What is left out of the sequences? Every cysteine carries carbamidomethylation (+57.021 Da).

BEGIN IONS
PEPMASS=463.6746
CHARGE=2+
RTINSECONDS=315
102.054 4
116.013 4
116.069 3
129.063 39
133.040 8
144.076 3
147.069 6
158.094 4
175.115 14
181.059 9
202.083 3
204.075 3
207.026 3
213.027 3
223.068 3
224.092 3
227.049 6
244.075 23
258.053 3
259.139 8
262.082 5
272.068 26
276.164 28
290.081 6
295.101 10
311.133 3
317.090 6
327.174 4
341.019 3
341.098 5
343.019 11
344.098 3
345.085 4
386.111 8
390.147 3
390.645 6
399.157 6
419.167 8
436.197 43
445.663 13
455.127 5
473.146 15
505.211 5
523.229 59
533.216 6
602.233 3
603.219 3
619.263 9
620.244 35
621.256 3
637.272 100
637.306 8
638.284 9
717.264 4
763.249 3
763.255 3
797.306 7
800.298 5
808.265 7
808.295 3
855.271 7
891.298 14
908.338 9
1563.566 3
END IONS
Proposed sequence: ECNSCTR
P(correct): 0.99
Close rivals: none close
Modified residues: only the fixed ones; Theoretical neutral mass: 925.3382 Da; Mass error: -3.8 ppm; Share of listed intensity explained: 59%; Order not shown by the fragments: none
Peak assignments: 175.115 -> y1, 276.164 -> y2, 436.197 -> y3, 523.229 -> y4, 637.272 -> y5, 797.306 -> y6, 399.157 -> y6++, 290.081 -> b2, 158.094 -> y1-NH3, 259.139 -> y2-NH3, 419.167 -> y3-NH3, 505.211 -> y4-H2O, 619.263 -> y5-H2O, 620.244 -> y5-NH3, 390.147 -> y6-H2O++, 390.645 -> y6-NH3++, 272.068 -> b2-H2O, 386.111 -> b3-H2O, 473.146 -> b4-H2O, 102.054 -> a1, 262.082 -> a2, 202.083 -> int NS

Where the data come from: Sample conditions: organism: Mycobacterium bovis BCG; medium: Sauton medium; extract: SDS-PAGE gel band, in-gel trypsin digest. The protease here was trypsin. The experiment used TripleTOF 5600 as its mass spectrometer.